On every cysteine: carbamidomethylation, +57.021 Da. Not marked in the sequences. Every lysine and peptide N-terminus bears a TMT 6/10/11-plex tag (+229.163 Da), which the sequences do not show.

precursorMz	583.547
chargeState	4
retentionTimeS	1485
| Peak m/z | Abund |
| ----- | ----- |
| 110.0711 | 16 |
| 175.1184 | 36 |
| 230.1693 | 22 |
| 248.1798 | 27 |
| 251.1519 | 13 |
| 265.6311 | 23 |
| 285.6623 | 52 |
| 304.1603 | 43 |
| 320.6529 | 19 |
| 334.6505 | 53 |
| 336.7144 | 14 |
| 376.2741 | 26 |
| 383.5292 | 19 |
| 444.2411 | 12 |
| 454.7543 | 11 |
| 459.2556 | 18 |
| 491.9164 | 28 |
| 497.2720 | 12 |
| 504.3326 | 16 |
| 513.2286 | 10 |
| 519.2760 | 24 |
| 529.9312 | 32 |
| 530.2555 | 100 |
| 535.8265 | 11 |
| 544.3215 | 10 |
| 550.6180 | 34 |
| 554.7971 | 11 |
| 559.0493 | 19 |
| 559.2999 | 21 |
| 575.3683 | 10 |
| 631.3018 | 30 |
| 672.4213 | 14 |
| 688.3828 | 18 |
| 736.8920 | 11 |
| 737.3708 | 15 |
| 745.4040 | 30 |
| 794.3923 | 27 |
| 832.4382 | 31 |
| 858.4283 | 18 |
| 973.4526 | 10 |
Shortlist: {"DRS(ph)PVRQPIDNLTPEER": 0.99}
Modifications: phosphorylation on S3; Theoretical neutral mass: 2330.1583 Da; Explained intensity: 69%; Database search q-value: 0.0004
Peak labels: 175.1184 = y1, 304.1603 = y2, 530.2555 = y4, 265.6311 = y4++, 631.3018 = y5, 858.4283 = y7, 973.4526 = y8, 832.4382 = y14++, 251.1519 = b2++, 334.6505 = b3++, 383.5292 = b7+++, 737.3708 = b10++, 491.9164 = b10+++, 794.3923 = b11++, 529.9312 = b11+++, 513.2286 = y4-NH3, 285.6623 = b3-H3PO4++, 688.3828 = b10-H3PO4++, 745.4040 = b11-H3PO4++, 559.0493 = precursor-H3PO4++++, 230.1693 = whole tag, 559.2999 = precursor-H3PO4++++ isotope

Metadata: The sample originates from Danio rerio. The digest was prepared with trypsin. MS instrument: Q Exactive Plus | fragmentation: HCD.